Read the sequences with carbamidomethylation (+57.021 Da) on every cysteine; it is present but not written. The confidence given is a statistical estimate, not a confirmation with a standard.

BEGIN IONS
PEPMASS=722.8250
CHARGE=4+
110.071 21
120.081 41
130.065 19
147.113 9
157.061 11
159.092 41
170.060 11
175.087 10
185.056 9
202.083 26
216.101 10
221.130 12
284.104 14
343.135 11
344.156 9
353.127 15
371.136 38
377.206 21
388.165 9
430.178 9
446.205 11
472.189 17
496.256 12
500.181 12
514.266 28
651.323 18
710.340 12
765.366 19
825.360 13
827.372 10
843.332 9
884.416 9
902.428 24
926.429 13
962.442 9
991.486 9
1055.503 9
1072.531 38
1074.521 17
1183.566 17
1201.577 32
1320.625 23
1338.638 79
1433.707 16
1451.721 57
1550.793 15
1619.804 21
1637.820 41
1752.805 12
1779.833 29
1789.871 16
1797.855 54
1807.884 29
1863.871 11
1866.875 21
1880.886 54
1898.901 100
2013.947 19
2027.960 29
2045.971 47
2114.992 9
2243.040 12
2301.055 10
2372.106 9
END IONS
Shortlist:
#1 SN[Ammonia-loss]WEAGNTFTCSVLHEGLHNHHTEK - very weak
#2 SNWEAGN[Ammonia-loss]TFTCSVLHEGLHNHHTEK - very weak
Observed mass: 2887.271 Da
Identified fragments under the best match: 110.071 (imm H); 120.081 (imm F); 147.113 (y1); 157.061 (a2); 159.092 (imm W); 185.056 (b2); 216.101 (internal NT); 284.104 (internal N[Ammonia-loss]W); 344.156 (internal AGNT); 353.127 (b3-H2O); 371.136 (b3); 377.206 (y3); 496.256 (y4-H2O); 500.181 (b4); 514.266 (y4); 651.323 (y5); 765.366 (y6); 843.332 (b8); 884.416 (y7-H2O); 902.428 (y7); 1055.503 (y9-NH3); 1072.531 (y9); 1183.566 (y10-H2O); 1201.577 (y10); 1320.625 (y11-H2O); 1338.638 (y11); 1433.707 (y12-H2O); 1451.721 (y12); 1550.793 (y13); 1619.804 (y14-H2O); 1637.820 (y14); 1779.833 (y15-H2O); 1797.855 (y15); 1880.886 (y16-H2O); 1898.901 (y16); 2027.960 (y17-H2O); 2045.971 (y17); 2243.040 (y19-H2O); 2301.055 (y20-NH3); 2372.106 (y21-NH3)

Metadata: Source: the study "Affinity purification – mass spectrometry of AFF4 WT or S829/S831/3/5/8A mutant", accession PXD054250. The sample is from Homo sapiens. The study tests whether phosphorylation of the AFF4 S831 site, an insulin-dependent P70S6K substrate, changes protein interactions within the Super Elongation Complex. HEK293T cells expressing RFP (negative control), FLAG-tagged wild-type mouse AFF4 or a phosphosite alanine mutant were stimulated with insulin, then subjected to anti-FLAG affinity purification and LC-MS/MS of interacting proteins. Sample details: strain: HEK293T; material: cells; treatment: insulin; dose: 100 nM; time: 30 min; extract: anti-FLAG immunoprecipitation. Proteins were cut into peptides with trypsin. Note that the instrument was Orbitrap Fusion Lumos. Fragment m/z values are singly charged equivalents where a charge could be assigned, and as recorded otherwise.